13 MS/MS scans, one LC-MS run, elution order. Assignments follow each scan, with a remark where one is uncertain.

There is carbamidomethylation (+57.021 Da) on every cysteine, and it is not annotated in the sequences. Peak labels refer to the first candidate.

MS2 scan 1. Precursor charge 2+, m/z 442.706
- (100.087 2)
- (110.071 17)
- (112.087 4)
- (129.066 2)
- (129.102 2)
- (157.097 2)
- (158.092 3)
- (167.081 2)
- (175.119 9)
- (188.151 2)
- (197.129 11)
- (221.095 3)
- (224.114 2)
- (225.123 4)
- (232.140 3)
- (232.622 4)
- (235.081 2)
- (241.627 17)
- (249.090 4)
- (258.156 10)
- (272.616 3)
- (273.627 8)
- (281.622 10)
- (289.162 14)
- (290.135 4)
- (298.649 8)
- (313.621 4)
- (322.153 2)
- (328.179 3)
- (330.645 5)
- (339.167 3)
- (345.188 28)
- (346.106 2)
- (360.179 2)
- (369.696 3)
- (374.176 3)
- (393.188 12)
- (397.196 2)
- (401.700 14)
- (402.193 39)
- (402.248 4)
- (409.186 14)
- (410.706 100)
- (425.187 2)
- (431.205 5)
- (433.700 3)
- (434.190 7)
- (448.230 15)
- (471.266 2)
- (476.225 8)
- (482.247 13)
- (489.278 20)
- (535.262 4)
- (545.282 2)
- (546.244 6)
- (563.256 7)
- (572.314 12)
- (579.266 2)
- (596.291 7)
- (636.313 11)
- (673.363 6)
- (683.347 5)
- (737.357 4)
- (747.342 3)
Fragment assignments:
- 175.119: y1
- 322.153: y2
- 409.186: y3
- 546.244: y4
- 273.627: y4++
- 330.645: y5++
- 225.123: b2
- 339.167: b3
- 476.225: b4
- 563.256: b5
- 158.092: y1-NH3
- 258.156: y2-CH4SO
- 345.188: y3-CH4SO
- 482.247: y4-CH4SO
- 241.627: y4-CH4SO++
- 596.291: y5-CH4SO
- 298.649: y5-CH4SO++
- 197.129: a2
- 448.230: a4
- 535.262: a5
- 410.706: precursor-CH4SO++
- 433.700: precursor-H2O++
- 434.190: precursor-NH3++
- 110.071: imm(H)
- 112.087: imm(R-NH3)
What it could be:
- Q[Ammonia-loss]LNHSM[Oxidation]R [0.40]
- QLN[Ammonia-loss]HSM[Oxidation]R [0.25]
These differ only in where the modification sits.
Neutral mass: 883.397 Da

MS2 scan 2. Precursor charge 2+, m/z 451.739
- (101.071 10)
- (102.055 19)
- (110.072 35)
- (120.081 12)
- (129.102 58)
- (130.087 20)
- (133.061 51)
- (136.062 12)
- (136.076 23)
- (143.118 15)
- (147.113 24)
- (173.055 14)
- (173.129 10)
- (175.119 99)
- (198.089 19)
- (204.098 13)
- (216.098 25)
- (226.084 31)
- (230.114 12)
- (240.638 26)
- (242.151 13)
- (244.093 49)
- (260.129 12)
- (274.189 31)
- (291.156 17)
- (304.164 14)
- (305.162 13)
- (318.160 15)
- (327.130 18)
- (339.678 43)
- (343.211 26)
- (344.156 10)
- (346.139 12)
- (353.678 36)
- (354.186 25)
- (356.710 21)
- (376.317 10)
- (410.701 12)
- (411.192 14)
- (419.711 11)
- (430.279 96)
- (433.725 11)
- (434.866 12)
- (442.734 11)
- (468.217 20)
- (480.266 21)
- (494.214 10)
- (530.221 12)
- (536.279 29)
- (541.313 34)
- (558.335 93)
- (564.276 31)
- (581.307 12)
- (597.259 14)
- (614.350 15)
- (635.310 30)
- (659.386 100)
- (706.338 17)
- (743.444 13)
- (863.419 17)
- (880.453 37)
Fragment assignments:
- 175.119: y1
- 274.189: y2
- 430.279: y4
- 558.335: y5
- 659.386: y6
- 173.055: b2
- 244.093: b3
- 530.221: b6
- 541.313: y5-NH3
- 356.710: y7-H2O++
- 226.084: b3-H2O
- 327.130: b4-H2O
- 216.098: a3
- 442.734: precursor-H2O++
- 230.114: int. TQ
- 101.071: imm(Q)
What it could be:
- [Formyl]-GSATQGVVR [0.85]
Elemental formula: C36H63N13O14
Calculated monoisotopic mass: 901.4617 Da
Neutral mass: 901.463 Da

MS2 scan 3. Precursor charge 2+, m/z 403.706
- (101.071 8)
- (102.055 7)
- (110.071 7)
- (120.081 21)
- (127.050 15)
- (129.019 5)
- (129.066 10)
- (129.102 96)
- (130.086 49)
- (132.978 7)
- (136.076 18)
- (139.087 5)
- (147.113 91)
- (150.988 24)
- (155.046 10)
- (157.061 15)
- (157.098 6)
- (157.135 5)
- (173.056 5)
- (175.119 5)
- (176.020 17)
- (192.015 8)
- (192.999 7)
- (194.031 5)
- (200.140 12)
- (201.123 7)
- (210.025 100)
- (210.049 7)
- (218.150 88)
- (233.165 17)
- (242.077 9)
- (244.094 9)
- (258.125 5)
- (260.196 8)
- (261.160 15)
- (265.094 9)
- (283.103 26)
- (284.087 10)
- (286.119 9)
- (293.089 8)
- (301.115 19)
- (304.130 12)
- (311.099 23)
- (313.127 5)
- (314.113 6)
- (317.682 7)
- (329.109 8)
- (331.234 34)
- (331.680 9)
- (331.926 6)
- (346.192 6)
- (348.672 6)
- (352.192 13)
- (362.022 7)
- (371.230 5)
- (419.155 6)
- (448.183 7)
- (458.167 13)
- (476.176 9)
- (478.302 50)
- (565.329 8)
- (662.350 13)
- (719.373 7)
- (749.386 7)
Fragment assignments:
- 147.113: y1
- 218.150: y2
- 331.234: y3
- 478.302: y4
- 565.329: y5
- 317.682: y6++
- 749.386: y7
- 173.056: b2
- 242.077: b3
- 329.109: b4
- 476.176: b5
- 129.102: y1-H2O
- 130.086: y1-NH3
- 200.140: y2-H2O
- 201.123: y2-NH3
- 155.046: b2-H2O
- 311.099: b4-H2O
- 458.167: b5-H2O
- 301.115: a4
- 448.183: a5
- 129.066: int. S[Dehydrated]S-CO
- 157.061: int. S[Dehydrated]S
- 233.165: int. FI-CO
- 261.160: int. FI
- 286.119: int. S[Dehydrated]SF-H2O
- 304.130: int. S[Dehydrated]SF
- 419.155: int. DS[Dehydrated]SF
- 120.081: imm(F)
What it could be:
- GDS[Dehydrated]SFIAK [0.45]
- GD[Dehydrated]SSFIAK [0.30]
- GDSS[Dehydrated]FIAK [0.10]
These differ only in where the modification sits.
Neutral mass: 805.397 Da

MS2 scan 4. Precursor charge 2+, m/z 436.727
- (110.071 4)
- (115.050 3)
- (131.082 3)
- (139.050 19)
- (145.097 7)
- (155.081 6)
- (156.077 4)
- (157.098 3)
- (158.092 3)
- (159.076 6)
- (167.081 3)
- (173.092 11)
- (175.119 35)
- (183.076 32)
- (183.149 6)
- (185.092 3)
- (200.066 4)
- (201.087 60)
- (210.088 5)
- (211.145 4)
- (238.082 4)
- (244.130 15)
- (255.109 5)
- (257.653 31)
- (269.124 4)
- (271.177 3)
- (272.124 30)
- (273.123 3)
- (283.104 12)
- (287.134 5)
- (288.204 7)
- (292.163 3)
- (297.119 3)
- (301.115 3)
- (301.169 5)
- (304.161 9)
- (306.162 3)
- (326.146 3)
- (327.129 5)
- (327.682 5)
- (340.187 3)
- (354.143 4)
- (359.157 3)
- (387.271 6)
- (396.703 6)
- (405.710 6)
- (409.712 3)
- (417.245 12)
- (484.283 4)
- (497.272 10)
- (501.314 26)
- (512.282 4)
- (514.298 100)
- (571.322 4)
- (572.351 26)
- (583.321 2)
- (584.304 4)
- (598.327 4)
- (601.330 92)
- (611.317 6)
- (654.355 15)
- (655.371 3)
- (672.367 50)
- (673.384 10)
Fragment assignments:
- 175.119: y1
- 304.161: y2
- 417.245: y3
- 514.298: y4
- 257.653: y4++
- 601.330: y5
- 301.169: y5++
- 672.367: y6
- 201.087: b2
- 272.124: b3
- 359.157: b4
- 158.092: y1-NH3
- 287.134: y2-NH3
- 497.272: y4-NH3
- 583.321: y5-H2O
- 584.304: y5-NH3
- 292.163: y5-H2O++
- 654.355: y6-H2O
- 327.682: y6-H2O++
- 183.076: b2-H2O
- 173.092: a2
- 244.130: a3
- 131.082: int. AS-CO
- 157.098: int. SP-CO
- 159.076: int. AS
- 167.081: int. SP-H2O
- 183.149: int. PI-CO
- 185.092: int. SP
- 211.145: int. PI
- 340.187: int. PIE
What it could be:
- [Formyl]-TAASPIER [0.85]
Elemental formula: C36H61N11O14
Calculated monoisotopic mass: 871.4399 Da
Neutral mass: 871.439 Da

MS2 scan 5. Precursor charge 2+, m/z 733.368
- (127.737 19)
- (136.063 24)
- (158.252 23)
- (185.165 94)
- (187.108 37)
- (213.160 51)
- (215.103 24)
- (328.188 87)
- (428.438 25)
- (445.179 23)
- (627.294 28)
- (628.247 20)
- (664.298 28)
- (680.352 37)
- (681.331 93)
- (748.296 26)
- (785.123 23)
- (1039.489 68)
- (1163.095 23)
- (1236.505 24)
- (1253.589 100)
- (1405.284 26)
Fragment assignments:
- 680.352: y6
- 1039.489: y9
- 1253.589: y11
- 627.294: y11++
- 213.160: b2
- 328.188: b3
- 185.165: a2
- 187.108: int. VD-CO
- 215.103: int. VD
What it could be:
- LVDVTEQ[Deamidated]PHANNK [0.40]
- LVDVTEQPHANN[Deamidated]K [0.25]
These differ only in where the modification sits.
Neutral mass: 1464.721 Da

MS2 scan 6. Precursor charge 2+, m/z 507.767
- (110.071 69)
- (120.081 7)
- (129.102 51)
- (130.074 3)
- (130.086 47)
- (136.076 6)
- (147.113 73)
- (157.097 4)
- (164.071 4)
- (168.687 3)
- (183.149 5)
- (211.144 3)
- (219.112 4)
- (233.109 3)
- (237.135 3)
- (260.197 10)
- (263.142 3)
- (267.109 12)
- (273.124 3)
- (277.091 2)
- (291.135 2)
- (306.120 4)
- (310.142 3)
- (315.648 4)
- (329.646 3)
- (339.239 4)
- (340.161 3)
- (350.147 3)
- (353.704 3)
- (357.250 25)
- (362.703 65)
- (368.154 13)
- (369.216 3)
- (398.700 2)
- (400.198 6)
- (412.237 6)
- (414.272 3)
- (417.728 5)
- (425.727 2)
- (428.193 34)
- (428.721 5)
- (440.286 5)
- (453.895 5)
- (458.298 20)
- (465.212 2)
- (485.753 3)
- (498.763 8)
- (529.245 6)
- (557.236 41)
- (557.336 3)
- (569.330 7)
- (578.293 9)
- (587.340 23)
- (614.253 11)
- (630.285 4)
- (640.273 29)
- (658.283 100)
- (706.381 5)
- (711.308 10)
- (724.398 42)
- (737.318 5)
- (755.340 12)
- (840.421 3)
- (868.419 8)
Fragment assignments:
- 147.113: y1
- 260.197: y2
- 357.250: y3
- 458.298: y4
- 587.340: y5
- 724.398: y6
- 362.703: y6++
- 412.237: y7++
- 291.135: b2
- 428.193: b3
- 557.236: b4
- 658.283: b5
- 329.646: b5++
- 755.340: b6
- 868.419: b7
- 129.102: y1-H2O
- 130.086: y1-NH3
- 339.239: y3-H2O
- 440.286: y4-H2O
- 569.330: y5-H2O
- 273.124: b2-H2O
- 640.273: b5-H2O
- 164.071: a1
- 263.142: a2
- 400.198: a3
- 630.285: a5
- 840.421: a7
- 498.763: precursor-H2O++
- 183.149: int. PL-CO
- 211.144: int. PL
- 237.135: int. VH
- 267.109: int. HE
- 350.147: int. HET-H2O
- 368.154: int. HET
- 465.212: int. HETP
- 110.071: imm(H)
- 136.076: imm(Y)
What it could be:
- [Formyl]-YVHETPLK [0.90]
Elemental formula: C47H71N11O14
Calculated monoisotopic mass: 1013.5182 Da
Neutral mass: 1013.519 Da

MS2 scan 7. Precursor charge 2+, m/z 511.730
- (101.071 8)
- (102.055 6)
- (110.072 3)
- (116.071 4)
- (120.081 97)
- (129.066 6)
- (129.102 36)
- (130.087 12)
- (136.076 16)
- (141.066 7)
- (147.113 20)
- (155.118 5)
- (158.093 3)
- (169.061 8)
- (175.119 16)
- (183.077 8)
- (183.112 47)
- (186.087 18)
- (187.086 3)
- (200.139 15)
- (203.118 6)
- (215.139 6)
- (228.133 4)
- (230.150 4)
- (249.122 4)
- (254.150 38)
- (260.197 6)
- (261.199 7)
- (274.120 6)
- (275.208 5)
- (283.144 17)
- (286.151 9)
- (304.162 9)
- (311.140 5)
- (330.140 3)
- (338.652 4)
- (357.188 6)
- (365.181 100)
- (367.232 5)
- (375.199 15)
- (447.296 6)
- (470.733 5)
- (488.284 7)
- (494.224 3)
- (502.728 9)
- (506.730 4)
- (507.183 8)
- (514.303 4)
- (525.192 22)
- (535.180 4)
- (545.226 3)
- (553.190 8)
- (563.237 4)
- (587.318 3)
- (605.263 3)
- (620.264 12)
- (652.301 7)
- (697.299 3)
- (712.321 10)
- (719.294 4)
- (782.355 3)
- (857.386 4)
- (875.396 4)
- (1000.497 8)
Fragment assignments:
- 175.119: y1
- 304.162: y2
- 375.199: y3
- 488.284: y4
- 712.321: y6
- 311.140: b2
- 535.180: b4
- 719.294: b6
- 158.093: y1-NH3
- 286.151: y2-H2O
- 357.188: y3-H2O
- 283.144: a2
- 507.183: a4
- 502.728: precursor-H2O++
- 102.055: imm(E)
- 120.081: imm(F)
- 136.076: imm(Y)
What it could be:
- FYAELAER and an aluminium ion in place of three protons (+23.958 Da), position not fixed by the fragments [0.75]
Neutral mass: 1021.445 Da

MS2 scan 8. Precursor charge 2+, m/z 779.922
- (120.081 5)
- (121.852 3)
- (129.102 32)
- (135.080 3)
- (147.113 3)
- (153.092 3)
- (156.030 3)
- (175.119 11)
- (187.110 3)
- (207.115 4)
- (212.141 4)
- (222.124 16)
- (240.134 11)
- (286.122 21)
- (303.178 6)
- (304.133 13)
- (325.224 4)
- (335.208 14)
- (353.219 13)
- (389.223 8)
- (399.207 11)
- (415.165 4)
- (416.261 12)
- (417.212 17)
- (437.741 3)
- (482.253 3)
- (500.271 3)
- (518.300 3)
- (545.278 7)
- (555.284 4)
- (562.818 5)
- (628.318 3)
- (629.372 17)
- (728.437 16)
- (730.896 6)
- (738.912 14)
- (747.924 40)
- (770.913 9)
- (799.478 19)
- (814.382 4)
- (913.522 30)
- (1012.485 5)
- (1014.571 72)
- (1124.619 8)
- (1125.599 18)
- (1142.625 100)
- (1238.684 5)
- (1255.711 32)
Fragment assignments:
- 175.119: y1
- 303.178: y2
- 416.261: y3
- 629.372: y5
- 728.437: y6
- 799.478: y7
- 913.522: y8
- 1014.571: y9
- 1142.625: y10
- 1255.711: y11
- 304.133: b2
- 417.212: b3
- 545.278: b4
- 1124.619: y10-H2O
- 1125.599: y10-NH3
- 562.818: y10-H2O++
- 1238.684: y11-NH3
- 240.134: b2-CH4SO
- 286.122: b2-H2O
- 353.219: b3-CH4SO
- 399.207: b3-H2O
- 628.318: b5-H2O
- 814.382: b7-NH3
- 389.223: a3
- 747.924: precursor-CH4SO++
- 770.913: precursor-H2O++
What it could be:
- M[Oxidation]K[Formyl]IQTNAVNVLQR [0.65]
- [Formyl]-M[Oxidation]KIQTNAVNVLQR [0.20]
These differ only in where the modification sits.
Neutral mass: 1557.829 Da

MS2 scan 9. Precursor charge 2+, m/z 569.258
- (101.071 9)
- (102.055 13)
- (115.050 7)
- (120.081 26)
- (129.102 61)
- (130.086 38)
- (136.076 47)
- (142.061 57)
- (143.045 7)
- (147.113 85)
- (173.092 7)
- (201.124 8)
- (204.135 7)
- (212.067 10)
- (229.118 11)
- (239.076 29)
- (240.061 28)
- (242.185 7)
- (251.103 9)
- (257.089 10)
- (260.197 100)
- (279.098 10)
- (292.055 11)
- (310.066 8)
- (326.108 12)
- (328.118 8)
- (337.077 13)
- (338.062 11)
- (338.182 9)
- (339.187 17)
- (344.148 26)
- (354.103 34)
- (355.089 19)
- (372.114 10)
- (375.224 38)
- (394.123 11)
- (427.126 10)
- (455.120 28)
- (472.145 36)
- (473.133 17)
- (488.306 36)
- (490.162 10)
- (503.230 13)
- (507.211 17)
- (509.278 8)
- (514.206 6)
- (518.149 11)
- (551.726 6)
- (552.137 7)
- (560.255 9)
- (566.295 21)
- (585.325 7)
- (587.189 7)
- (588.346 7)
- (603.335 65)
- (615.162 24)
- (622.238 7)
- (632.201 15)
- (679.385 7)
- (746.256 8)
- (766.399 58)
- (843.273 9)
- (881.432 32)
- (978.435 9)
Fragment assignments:
- 147.113: y1
- 260.197: y2
- 375.224: y3
- 488.306: y4
- 603.335: y5
- 766.399: y6
- 881.432: y7
- 143.045: b1
- 257.089: b2
- 372.114: b3
- 129.102: y1-H2O
- 130.086: y1-NH3
- 242.185: y2-H2O
- 585.325: y5-H2O
- 978.435: y8-NH3
- 239.076: b2-H2O
- 240.061: b2-NH3
- 354.103: b3-H2O
- 355.089: b3-NH3
- 518.149: b4-NH3
- 632.201: b5-H2O
- 746.256: b6-NH3
- 115.050: a1
- 560.255: precursor-H2O++
- 201.124: int. DL-CO
- 229.118: int. DL
- 251.103: int. DY-CO
- 279.098: int. DY
- 344.148: int. DLD
- 394.123: int. DYD
- 507.211: int. DYDL
- 136.076: imm(Y)
What it could be:
- [Formyl]-NNDYDLDLK [0.85]
Elemental formula: C48H72N12O20
Calculated monoisotopic mass: 1136.4986 Da
Neutral mass: 1136.501 Da

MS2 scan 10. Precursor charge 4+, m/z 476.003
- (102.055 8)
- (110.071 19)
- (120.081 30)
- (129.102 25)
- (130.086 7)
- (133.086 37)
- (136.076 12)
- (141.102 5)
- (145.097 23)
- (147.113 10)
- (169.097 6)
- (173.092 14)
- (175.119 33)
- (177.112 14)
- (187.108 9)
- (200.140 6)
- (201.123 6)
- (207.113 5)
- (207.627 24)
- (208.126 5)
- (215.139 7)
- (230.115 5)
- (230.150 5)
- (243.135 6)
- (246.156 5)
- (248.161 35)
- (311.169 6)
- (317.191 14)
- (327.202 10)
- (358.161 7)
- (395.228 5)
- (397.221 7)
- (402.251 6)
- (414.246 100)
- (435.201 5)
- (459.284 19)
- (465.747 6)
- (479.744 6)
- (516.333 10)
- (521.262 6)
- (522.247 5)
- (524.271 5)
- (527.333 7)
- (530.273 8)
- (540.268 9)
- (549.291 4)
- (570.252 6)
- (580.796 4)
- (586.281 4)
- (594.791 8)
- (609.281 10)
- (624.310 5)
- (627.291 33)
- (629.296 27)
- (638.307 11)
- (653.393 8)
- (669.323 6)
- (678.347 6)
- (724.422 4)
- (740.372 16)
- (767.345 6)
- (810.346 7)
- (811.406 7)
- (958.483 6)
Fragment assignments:
- 175.119: y1
- 246.156: y2
- 317.191: y3
- 414.246: y4
- 207.627: y4++
- 527.333: y5
- 173.092: b2
- 811.406: b7
- 958.483: b8
- 479.744: b8++
- 530.273: b9++
- 594.791: b10++
- 638.307: b11++
- 397.221: y4-NH3
- 521.262: b9-H2O++
- 586.281: b10-NH3++
- 629.296: b11-H2O++
- 145.097: a2
- 141.102: int. PA-CO
- 169.097: int. PA
- 187.108: int. SV
- 102.055: imm(E)
- 110.071: imm(H)
- 120.081: imm(F)
What it could be:
- TAFKPHEFTESVLPAAR [0.75]
Neutral mass: 1899.983 Da

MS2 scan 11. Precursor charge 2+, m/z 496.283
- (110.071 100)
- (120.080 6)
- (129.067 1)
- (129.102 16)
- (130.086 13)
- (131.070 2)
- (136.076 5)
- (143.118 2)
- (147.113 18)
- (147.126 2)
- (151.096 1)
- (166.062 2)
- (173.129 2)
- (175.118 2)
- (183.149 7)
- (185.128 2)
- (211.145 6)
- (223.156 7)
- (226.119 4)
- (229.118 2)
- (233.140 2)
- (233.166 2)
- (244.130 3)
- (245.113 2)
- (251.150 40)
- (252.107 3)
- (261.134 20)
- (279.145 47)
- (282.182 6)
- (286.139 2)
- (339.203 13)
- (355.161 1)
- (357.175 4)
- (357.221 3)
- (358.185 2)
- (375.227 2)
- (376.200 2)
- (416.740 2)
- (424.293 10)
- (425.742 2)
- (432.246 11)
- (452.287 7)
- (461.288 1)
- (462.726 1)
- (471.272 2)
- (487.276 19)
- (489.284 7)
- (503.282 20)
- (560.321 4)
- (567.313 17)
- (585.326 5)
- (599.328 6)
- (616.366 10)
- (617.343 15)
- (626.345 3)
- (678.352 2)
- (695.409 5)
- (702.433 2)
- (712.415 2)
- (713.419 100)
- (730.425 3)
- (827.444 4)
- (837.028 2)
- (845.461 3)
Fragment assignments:
- 147.113: y1
- 375.227: y3
- 432.246: y4
- 503.282: y5
- 616.366: y6
- 713.419: y7
- 425.742: y8++
- 279.145: b2
- 376.200: b3
- 489.284: b4
- 560.321: b5
- 617.343: b6
- 730.425: b7
- 845.461: b8
- 129.102: y1-H2O
- 130.086: y1-NH3
- 244.130: y2-H2O
- 245.113: y2-NH3
- 695.409: y7-H2O
- 416.740: y8-H2O++
- 261.134: b2-H2O
- 358.185: b3-H2O
- 471.272: b4-H2O
- 599.328: b6-H2O
- 712.415: b7-H2O
- 827.444: b8-H2O
- 251.150: a2
- 461.288: a4
- 702.433: a7
- 487.276: precursor-H2O++
- 129.067: int. AG
- 183.149: int. PL-CO
- 185.128: int. LA
- 211.145: int. PL
- 229.118: int. LD
- 282.182: int. PLA
- 286.139: int. GLD
- 339.203: int. PLAG
- 357.175: int. AGLD
- 452.287: int. PLAGL
- 567.313: int. PLAGLD
- 110.071: imm(H)
What it could be:
- [Formyl]-LHPLAGLDK [0.85]
Elemental formula: C45H74N12O13
Calculated monoisotopic mass: 990.5498 Da
Neutral mass: 990.551 Da

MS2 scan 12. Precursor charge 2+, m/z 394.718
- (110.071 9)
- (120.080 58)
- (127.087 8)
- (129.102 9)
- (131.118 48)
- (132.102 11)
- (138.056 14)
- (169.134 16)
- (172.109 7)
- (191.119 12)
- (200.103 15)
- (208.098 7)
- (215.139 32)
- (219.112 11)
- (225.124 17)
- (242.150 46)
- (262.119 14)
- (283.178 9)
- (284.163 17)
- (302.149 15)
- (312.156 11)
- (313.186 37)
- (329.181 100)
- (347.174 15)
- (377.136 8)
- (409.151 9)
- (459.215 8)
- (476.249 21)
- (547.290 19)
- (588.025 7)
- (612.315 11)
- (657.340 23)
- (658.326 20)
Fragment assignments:
- 132.102: y1
- 215.139: y2
- 329.181: y3
- 476.249: y4
- 547.290: y5
- 242.150: b2
- 313.186: b3
- 657.340: b6
- 312.156: y3-NH3
- 459.215: y4-NH3
- 658.326: y6-NH3
- 225.124: b2-NH3
- 172.109: int. QA-CO
- 191.119: int. AF-CO
- 200.103: int. QA
- 219.112: int. AF
- 262.119: int. FN
- 347.174: int. QAF
- 120.080: imm(F)
What it could be:
- IQAFNT[Dehydrated]L [0.90]
Elemental formula: C37H57N9O10
Calculated monoisotopic mass: 787.4228 Da
Neutral mass: 787.421 Da

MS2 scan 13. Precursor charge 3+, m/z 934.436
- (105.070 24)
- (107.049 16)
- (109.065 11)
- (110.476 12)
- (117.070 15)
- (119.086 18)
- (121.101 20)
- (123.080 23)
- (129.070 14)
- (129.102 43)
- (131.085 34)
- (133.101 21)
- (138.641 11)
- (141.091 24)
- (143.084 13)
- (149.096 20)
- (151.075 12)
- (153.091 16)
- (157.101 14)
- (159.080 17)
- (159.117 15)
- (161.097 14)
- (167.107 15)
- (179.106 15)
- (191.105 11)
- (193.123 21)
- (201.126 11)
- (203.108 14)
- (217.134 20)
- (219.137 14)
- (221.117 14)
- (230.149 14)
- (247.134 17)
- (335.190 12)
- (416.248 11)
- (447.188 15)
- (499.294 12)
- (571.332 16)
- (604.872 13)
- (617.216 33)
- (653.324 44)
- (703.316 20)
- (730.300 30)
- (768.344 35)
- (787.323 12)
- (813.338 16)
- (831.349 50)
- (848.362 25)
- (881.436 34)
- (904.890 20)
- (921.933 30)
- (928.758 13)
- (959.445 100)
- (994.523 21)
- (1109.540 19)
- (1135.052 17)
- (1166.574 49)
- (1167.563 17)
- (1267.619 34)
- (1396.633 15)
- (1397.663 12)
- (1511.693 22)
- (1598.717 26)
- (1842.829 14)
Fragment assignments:
- 653.324: y5
- 768.344: y6
- 881.436: y7
- 994.523: y8
- 1109.540: y9
- 1166.574: y10
- 1267.619: y11
- 1511.693: y13
- 1598.717: y14
- 1842.829: y16
- 921.933: y16++
- 617.216: b5
- 730.300: b6
- 831.349: b7
- 959.445: b8
- 703.316: b12++
- 813.338: b7-H2O
- 928.758: precursor-NH3+++
- 230.149: int. TK
- 447.188: int. PFSD
What it could be:
- [Formyl]-RDDSDLTKPFSDETGDIIDSEVYR [0.80]
- RDDS[Formyl]DLTKPFSDETGDIIDSEVYR [0.05]
These differ only in where the modification sits.
Neutral mass: 2800.286 Da

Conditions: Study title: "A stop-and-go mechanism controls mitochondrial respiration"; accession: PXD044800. Taxon: Saccharomyces cerevisiae. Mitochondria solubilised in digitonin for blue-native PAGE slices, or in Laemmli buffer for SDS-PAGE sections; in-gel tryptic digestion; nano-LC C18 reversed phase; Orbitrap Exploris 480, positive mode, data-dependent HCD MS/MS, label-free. The sample: material: mitochondria. Cleavage enzyme: trypsin. Instrument of acquisition: Orbitrap Exploris 480.